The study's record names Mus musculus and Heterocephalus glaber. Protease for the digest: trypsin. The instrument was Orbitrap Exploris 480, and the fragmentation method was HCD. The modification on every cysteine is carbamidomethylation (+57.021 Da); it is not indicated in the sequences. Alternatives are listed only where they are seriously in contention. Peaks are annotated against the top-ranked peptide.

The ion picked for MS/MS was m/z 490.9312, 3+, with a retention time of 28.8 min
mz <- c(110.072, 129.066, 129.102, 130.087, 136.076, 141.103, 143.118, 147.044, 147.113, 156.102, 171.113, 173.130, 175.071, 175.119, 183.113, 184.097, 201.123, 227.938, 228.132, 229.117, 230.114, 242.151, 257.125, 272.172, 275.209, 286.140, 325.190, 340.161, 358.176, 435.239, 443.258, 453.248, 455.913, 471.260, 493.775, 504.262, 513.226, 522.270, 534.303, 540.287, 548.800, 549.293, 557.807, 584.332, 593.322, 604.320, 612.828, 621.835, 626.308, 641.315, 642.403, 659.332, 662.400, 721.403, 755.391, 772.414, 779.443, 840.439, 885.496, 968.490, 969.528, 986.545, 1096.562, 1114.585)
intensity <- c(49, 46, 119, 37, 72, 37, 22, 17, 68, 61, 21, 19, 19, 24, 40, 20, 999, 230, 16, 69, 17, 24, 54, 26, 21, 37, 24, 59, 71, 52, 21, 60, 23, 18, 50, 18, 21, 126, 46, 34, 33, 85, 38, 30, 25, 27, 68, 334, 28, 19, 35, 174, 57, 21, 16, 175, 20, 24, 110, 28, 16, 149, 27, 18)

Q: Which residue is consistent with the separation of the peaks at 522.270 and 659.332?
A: Observed 137.062, residue mass 137.059, matched to histidine (H).

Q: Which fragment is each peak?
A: y1 at 147.113, y2 at 275.209, y3 at 435.239, y4 at 522.270, y5 at 659.332, y6 at 772.414, y7 at 885.496, y7++ at 443.258, y8 at 986.545, y8++ at 493.775, y9++ at 557.807, y10++ at 593.322, y11++ at 621.835, b2 at 229.117, b3 at 286.140, y1-H2O at 129.102, y1-NH3 at 130.087, y4-H2O at 504.262, y5-H2O at 641.315, y6-NH3 at 755.391, y8-NH3 at 969.528, y9-H2O++ at 548.800, y9-NH3++ at 549.293, y11-H2O++ at 612.828, a2 at 201.123, int(GA) at 129.066, int(IG-CO) at 143.118, int(IG) at 171.113, int(QT) at 230.114, int(IGA) at 242.151, int(GAQ) at 257.125, int(HSCK) at 513.226, Imm-H at 110.072

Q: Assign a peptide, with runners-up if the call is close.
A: DIGAQTLLHSCKK
Confidence in the match: firm

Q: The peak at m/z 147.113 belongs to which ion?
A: m/z 147.113 corresponds to y1, i.e. the last residue (K), charge 1+.

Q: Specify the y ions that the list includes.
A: y1, y2, y3, y4, y5, y6, y7, y8, y9, y10 and y11.

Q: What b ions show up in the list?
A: b2 and b3.